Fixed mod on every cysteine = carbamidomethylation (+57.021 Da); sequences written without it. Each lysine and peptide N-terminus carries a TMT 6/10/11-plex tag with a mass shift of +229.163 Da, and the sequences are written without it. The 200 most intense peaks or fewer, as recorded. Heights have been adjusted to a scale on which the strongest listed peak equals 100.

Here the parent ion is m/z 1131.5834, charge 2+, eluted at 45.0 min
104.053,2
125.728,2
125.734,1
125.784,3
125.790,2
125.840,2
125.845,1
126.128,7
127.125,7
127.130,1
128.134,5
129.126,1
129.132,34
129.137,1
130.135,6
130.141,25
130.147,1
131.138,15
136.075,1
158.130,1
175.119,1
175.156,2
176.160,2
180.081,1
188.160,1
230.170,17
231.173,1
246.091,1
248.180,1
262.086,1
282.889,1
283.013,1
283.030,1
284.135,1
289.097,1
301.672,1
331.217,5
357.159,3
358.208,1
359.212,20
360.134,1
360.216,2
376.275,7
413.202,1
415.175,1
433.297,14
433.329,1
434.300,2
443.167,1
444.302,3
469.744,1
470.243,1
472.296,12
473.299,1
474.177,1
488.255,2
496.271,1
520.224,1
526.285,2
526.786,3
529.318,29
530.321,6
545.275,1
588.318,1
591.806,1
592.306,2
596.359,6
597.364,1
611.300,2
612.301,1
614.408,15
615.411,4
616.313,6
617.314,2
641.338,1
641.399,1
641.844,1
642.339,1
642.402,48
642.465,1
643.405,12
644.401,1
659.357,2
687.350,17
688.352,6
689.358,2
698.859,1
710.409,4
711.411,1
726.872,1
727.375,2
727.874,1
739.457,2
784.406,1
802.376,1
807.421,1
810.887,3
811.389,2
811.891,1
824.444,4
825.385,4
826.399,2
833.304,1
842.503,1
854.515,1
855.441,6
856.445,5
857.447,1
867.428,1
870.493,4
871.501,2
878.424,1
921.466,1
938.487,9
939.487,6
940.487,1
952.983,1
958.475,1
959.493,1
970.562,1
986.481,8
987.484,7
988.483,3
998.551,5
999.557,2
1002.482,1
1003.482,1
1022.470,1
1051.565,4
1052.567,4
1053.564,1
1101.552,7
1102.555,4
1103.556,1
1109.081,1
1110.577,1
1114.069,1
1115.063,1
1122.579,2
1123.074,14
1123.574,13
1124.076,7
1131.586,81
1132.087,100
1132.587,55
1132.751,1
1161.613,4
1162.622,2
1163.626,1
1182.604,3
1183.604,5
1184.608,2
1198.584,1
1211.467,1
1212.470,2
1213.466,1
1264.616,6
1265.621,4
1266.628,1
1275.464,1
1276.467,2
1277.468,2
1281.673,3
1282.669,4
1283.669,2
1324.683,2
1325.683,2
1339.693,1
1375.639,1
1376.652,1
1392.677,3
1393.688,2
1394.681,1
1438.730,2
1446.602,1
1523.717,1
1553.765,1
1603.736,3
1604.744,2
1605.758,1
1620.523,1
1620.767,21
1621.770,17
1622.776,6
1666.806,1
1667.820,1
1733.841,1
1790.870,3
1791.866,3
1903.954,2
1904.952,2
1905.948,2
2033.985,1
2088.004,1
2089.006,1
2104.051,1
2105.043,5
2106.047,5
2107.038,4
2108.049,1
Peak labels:
mz,ion
104.053,imm M
126.128,reporter
127.125,reporter
127.130,reporter
128.134,reporter
129.126,reporter
129.132,reporter
129.137,reporter
130.135,reporter
130.141,reporter
130.147,reporter
131.138,reporter
136.075,imm Y
230.170,cleaved tag
231.173,cleaved tag iso1
331.217,a1
357.159,int(PMQ)
359.212,b1
360.216,b1 iso1
376.275,y1
433.297,y2
434.300,y2 iso1
444.302,a2
470.243,int(LPMQ)
472.296,b2
473.299,b2 iso1
520.224,int(PMQY)
529.318,b3
530.321,b3 iso1
596.359,y3
597.364,y3 iso1
614.408,a4
615.411,a4 iso1
642.402,b4
643.405,b4 iso1
710.409,y4
711.411,y4 iso1
739.457,b5
802.376,y11-NH3++
807.421,y5-NH3
810.887,y11++
811.389,y11++ iso1
811.891,y11++ iso2
824.444,y5
842.503,a6
867.428,y12++
870.493,b6
871.501,b6 iso1
921.466,y6-NH3
938.487,y6
939.487,y6 iso1
940.487,y6 iso2
970.562,a7
998.551,b7
999.557,b7 iso1
1101.552,y7
1102.555,y7 iso1
1103.556,y7 iso2
1122.579,prec-H2O++
1123.074,prec-NH3++
1123.574,prec-NH3++ iso1
1124.076,prec-NH3++ iso2
1131.586,prec++
1132.087,prec++ iso1
1132.587,prec++ iso2
1161.613,b8
1162.622,b8 iso1
1163.626,b8 iso2
1264.616,y8
1265.621,y8 iso1
1266.628,y8 iso2
1324.683,b9
1325.683,b9 iso1
1375.639,y9-NH3
1376.652,y9-NH3 iso1
1392.677,y9
1393.688,y9 iso1
1394.681,y9 iso2
1438.730,b10
1523.717,y10
1603.736,y11-NH3
1604.744,y11-NH3 iso1
1605.758,y11-NH3 iso2
1620.767,y11
1621.770,y11 iso1
1622.776,y11 iso2
1666.806,b12
1667.820,b12 iso1
1733.841,y12
1790.870,y13
1791.866,y13 iso1
1903.954,y14
1904.952,y14 iso1
1905.948,y14 iso2
Plausible peptides:
1. ELGLPMQYYNNNYGK (high, 99%)
PTMs: only the fixed ones; Backbone bonds with an ion: 14 of 14; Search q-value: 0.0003

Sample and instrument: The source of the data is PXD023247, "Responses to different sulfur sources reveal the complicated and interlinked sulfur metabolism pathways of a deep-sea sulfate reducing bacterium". The specimen is from Oceanidesulfovibrio marinus. Recorded for this sample: run type: fraction series; strain: CS1; material: cells. The enzyme used for digestion was trypsin. Measured on Q Exactive Plus (HCD).